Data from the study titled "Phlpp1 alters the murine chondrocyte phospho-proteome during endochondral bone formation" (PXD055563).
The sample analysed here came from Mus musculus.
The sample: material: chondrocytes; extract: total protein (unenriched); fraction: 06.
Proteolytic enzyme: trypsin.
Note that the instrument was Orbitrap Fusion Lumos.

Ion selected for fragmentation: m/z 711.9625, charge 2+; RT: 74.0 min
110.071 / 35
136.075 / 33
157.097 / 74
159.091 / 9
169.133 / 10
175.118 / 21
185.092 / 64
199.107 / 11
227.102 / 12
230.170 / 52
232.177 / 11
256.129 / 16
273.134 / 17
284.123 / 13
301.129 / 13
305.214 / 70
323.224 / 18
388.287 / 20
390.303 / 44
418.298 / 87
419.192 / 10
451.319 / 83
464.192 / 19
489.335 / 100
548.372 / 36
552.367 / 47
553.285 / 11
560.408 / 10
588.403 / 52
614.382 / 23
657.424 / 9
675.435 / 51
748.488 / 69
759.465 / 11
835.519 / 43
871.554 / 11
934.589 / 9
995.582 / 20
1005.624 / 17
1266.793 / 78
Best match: [TMTpro]-IAVSPVTK[TMTpro]
Match confidence: 99%
Modifications: a TMTpro tag on the N-terminus and a TMTpro tag on K8 | Molecular formula: C53[13C]14H117N11[15N]4O17 | Precursor error: +0.1 ppm | Share of listed intensity explained: 63% | Bonds covered: 6 of 7 | Source protein: Nuclear pore complex protein Nup133 (Nup133, Q8R0G9) | Order taken from the database: P5-V6
Peak assignments: 157.097 SP-CO internal | 185.092 SP internal | 305.214 cleaved tag | 390.303 a(1) | 418.298 b(1) | 451.319 y(1) | 489.335 b(2) | 552.367 y(2) | 560.408 a(3) | 588.403 b(3) | 657.424 b(4)-H2O | 675.435 b(4) | 748.488 y(4) | 835.519 y(5) | 871.554 b(6) | 934.589 y(6) | 1005.624 y(7)